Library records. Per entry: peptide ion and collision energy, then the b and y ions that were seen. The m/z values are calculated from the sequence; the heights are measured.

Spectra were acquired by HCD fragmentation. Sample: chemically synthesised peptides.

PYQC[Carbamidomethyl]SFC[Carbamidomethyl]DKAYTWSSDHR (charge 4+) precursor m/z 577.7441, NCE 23
mz:156.593 ab:0.126 <y2(2+)>
mz:175.119 ab:0.095 <y1>
mz:257.622 ab:0.164 <y4(2+)>
mz:261.123 ab:0.155 <b2>
mz:301.138 ab:0.321 <y5(2+)>
mz:312.178 ab:0.321 <y2>
mz:389.182 ab:0.150 <b3>
mz:394.178 ab:0.168 <y6(2+)>
mz:427.205 ab:0.171 <y3>
mz:514.237 ab:0.570 <y4>
mz:561.752 ab:0.185 <y9(2+)>
mz:601.269 ab:1.000 <y5>
mz:636.245 ab:0.113 <b5>
mz:640.598 ab:0.161 <y15(3+)>
mz:683.284 ab:0.551 <y16(3+)>
mz:710.787 ab:0.136 <b11(2+)>
mz:737.639 ab:0.275 <y17(3+)>
mz:761.310 ab:0.421 <b12(2+)>
mz:763.328 ab:0.128 <y12(2+)>
mz:783.313 ab:0.080 <b6>
mz:787.348 ab:0.172 <y6>
mz:854.350 ab:0.116 <b13(2+)>
mz:943.344 ab:0.076 <b7>

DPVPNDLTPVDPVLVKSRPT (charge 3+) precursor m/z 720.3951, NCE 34
mz:120.066 ab:0.146 <y1>
mz:213.087 ab:1.000 <b2>
mz:217.118 ab:0.082 <y2>
mz:312.155 ab:0.901 <b3>
mz:344.211 ab:0.025 <y6(2+)>
mz:373.219 ab:0.035 <y3>
mz:400.753 ab:0.089 <y7(2+)>
mz:409.208 ab:0.038 <b4>
mz:460.251 ab:0.141 <y4>
mz:498.814 ab:0.408 <y9(2+)>
mz:523.251 ab:0.208 <b5>
mz:556.327 ab:0.083 <y10(2+)>
mz:588.346 ab:0.249 <y5>
mz:654.388 ab:0.335 <y12(2+)>
mz:687.415 ab:0.227 <y6>
mz:704.912 ab:0.449 <y13(2+)>
mz:751.362 ab:0.187 <b7>
mz:761.454 ab:0.098 <y14(2+)>
mz:800.499 ab:0.193 <y7>
mz:818.967 ab:0.051 <y15(2+)>
mz:852.410 ab:0.109 <b8>
mz:875.989 ab:0.057 <y16(2+)>
mz:899.567 ab:0.031 <y8>
mz:924.515 ab:0.161 <y17(2+)>
mz:996.620 ab:0.400 <y9>
mz:1048.531 ab:0.020 <b10>
mz:1111.647 ab:0.101 <y10>
mz:1163.558 ab:0.020 <b11>
mz:1307.768 ab:0.259 <y12>
mz:1408.816 ab:0.144 <y13>

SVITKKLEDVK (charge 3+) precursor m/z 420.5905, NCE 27
mz:147.113 ab:0.128 <y1>
mz:187.108 ab:0.232 <b2>
mz:246.181 ab:0.454 <y2>
mz:300.192 ab:0.018 <b3>
mz:302.171 ab:0.005 <y5(2+)>
mz:361.208 ab:0.022 <y3>
mz:366.219 ab:0.005 <y6(2+)>
mz:401.239 ab:0.007 <b4>
mz:430.266 ab:0.089 <y7(2+)>
mz:450.282 ab:0.013 <b8(2+)>
mz:480.790 ab:0.288 <y8(2+)>
mz:490.251 ab:0.034 <y4>
mz:507.795 ab:0.124 <b9(2+)>
mz:529.334 ab:0.023 <b5>
mz:537.332 ab:1.000 <y9(2+)>
mz:557.329 ab:0.010 <b10(2+)>
mz:586.866 ab:0.055 <y10(2+)>
mz:603.335 ab:0.072 <y5>
mz:731.430 ab:0.112 <y6>
mz:859.525 ab:0.068 <y7>
mz:899.556 ab:0.006 <b8>
mz:960.572 ab:0.028 <y8>